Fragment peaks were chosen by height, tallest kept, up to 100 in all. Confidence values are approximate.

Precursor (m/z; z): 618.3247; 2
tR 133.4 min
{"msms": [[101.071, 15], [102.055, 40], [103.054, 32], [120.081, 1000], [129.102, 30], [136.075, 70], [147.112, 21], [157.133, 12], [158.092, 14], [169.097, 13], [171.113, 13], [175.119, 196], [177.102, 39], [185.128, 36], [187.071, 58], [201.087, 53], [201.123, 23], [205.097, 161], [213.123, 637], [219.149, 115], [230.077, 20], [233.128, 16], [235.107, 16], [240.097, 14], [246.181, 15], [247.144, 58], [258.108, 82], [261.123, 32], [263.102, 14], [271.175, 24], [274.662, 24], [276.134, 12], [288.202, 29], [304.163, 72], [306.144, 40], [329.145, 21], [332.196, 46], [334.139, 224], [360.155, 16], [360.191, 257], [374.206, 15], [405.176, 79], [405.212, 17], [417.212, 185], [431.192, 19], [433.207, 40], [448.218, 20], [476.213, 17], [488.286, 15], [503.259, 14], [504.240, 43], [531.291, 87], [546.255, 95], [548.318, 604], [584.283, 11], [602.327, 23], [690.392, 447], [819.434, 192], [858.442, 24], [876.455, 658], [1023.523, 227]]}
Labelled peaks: 175.119 is y1 +R | 288.202 is y2 +L | 548.318 is y4 +PY | 690.392 is y6 +AA | 819.434 is y7 +E | 876.455 is y8 +G | 1023.523 is y9 +F | 213.123 is b2 +[Acetyl]-AV | 360.191 is b3 +F | 417.212 is b4 +G | 546.255 is b5 +E | 158.092 is y1-NH3 | 271.175 is y2-NH3 | 531.291 is y4-NH3 | 602.327 is y5-NH3 | 858.442 is y8-H2O | 503.259 is y9-H2O++ | 185.128 is a2 | 332.196 is a3 | 169.097 is internal-AP | 177.102 is internal-FG-CO | 187.071 is internal-GE | 201.087 is internal-EA | 205.097 is internal-FG | 219.149 is internal-VF-CO | 233.128 is internal-PY-CO | 240.097 is internal-GEA-H2O | 247.144 is internal-VF | 258.108 is internal-GEA | 261.123 is internal-PY | 304.163 is internal-VFG | 329.145 is internal-GEAA | 334.139 is internal-FGE | 374.206 is internal-PYL | 405.176 is internal-FGEA | 433.207 is internal-VFGE | 102.055 is imm. E | 120.081 is imm. F | 136.075 is imm. Y
Plausible peptides: {"[Acetyl]-AVFGEAAPYLR": "high"}
Chemical formula: C58H86N14O16
Monoisotopic mass: 1234.6346 Da
Matched intensity: 93%
Source protein: Myosin-8 (MYH8, P13535)
Taxon: Homo sapiens
Observed mass: 1234.635 Da
Order taken from the database: A1-V2, P8-Y9

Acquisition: The origin of the sample is Homo sapiens. Sample details: method: strong cation exchange fractionation; extract: strong cation exchange peptide fraction; fraction: SCX fraction 3. The fragments were produced by HCD.